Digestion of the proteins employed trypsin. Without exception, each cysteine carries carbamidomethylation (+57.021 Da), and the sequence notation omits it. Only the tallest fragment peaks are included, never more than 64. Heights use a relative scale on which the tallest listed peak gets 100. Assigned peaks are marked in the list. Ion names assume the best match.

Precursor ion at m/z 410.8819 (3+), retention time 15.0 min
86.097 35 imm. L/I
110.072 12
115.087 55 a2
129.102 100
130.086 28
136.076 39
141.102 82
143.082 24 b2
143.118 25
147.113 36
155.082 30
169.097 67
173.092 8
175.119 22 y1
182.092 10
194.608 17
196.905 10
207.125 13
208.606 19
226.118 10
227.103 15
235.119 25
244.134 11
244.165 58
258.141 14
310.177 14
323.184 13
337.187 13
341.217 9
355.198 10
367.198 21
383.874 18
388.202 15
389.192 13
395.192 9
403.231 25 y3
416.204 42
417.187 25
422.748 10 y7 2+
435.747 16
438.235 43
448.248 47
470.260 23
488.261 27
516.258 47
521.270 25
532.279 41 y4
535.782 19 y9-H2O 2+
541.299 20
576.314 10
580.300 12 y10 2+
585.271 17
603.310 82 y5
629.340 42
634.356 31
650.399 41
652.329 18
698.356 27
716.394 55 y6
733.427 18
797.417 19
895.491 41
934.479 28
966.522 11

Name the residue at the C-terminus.
It is arginine (R).

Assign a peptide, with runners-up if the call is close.
#1 AAEDKLAEVER (almost certain, 99%)
Another precursor seems to contribute: QAPHVLM(+15.99)AGYK (3+, m/z 410.88): 147.113: y1; 310.177: y2; 367.198: y3; 438.235: y4; 585.271: y5; 698.356: y6; 934.479: y8